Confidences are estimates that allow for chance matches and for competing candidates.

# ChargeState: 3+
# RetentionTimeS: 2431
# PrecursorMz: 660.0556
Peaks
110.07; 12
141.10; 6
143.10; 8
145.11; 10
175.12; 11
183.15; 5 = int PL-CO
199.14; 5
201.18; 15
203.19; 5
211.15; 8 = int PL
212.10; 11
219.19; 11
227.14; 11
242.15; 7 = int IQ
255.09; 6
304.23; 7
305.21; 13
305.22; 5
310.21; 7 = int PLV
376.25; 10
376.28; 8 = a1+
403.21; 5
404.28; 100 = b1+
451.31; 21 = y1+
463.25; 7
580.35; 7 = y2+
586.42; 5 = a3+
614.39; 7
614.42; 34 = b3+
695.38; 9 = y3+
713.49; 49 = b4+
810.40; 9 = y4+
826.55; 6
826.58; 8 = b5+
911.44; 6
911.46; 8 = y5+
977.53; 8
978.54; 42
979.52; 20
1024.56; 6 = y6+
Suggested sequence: [iTRAQ8plex]-VPLVIQLTDDEK[iTRAQ8plex]
Confidence in the match: very strong
Modifications: an iTRAQ 8-plex tag on the N-terminus and an iTRAQ 8-plex tag on K12 | Calculated mass: 1977.1608 Da | Precursor error: -8.0 ppm | Intensity explained: 54% | Bond coverage: 10 of 11 | Observed mass: 1977.145 Da

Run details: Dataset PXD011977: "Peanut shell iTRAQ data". Material from Arachis hypogaea was analysed. Sample details: run type: fraction series; material: shell; extract: high-pH reversed-phase peptide fraction; itraq channels: mixed treatment conditions. Digestion of the proteins employed trypsin. The mass spectrometer used for acquisition was TripleTOF 5600.